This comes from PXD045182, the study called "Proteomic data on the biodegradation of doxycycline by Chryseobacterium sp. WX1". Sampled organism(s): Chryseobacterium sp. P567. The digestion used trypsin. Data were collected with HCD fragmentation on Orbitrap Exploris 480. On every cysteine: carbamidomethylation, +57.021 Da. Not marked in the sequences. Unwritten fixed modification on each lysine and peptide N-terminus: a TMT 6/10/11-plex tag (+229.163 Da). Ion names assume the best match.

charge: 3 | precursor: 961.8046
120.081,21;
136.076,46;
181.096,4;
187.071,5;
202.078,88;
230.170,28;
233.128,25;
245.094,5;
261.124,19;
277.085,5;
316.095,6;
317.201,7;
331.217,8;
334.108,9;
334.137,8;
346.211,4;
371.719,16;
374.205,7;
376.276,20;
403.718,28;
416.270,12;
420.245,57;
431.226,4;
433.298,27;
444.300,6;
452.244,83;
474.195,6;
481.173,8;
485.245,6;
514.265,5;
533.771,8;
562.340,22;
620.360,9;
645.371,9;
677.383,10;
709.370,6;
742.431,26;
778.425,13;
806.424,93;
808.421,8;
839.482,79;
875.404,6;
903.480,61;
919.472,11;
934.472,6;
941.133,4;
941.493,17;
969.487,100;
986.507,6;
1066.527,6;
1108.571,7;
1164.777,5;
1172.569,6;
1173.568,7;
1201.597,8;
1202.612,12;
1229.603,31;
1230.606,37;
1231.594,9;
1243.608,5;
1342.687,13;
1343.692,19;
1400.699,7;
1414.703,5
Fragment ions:
mz,ion
376.276,y1 +K
433.298,y2 +G
562.340,y3 +E
709.370,y4 +M(ox)
403.718,y5²⁺ +P
903.480,y6 +P
452.244,y6²⁺
317.201,b1 +S
416.270,b2 +V
620.360,b4 +FG
677.383,b5 +G
806.424,b6 +E
969.487,b7 +Y
1229.603,b9 +PY
1342.687,b10 +I
742.431,y5-CH4SO
371.719,y5-CH4SO²⁺
839.482,y6-CH4SO
420.245,y6-CH4SO²⁺
778.425,a6
941.493,a7
187.071,internal GE
233.128,internal YP-CO
245.094,internal M(ox)P
261.124,internal YP
277.085,internal EM(ox)
316.095,internal GEM(ox)-H2O
334.108,internal GEM(ox)
334.137,internal FGE
374.205,internal PYI
431.226,internal PYIG
481.173,internal FGEM(ox)
120.081,immonium F
136.076,immonium Y
230.170,cleaved tag
1230.606,b9 iso1
1343.692,b10 iso1
Likeliest peptide: SVFGGEYPYIGTFGEM(ox)PPM(ox)EGK [0.99]
Mods: oxidation on M16 and oxidation on M19
Monoisotopic mass: 2882.3913 Da
Bond coverage: 14 of 21
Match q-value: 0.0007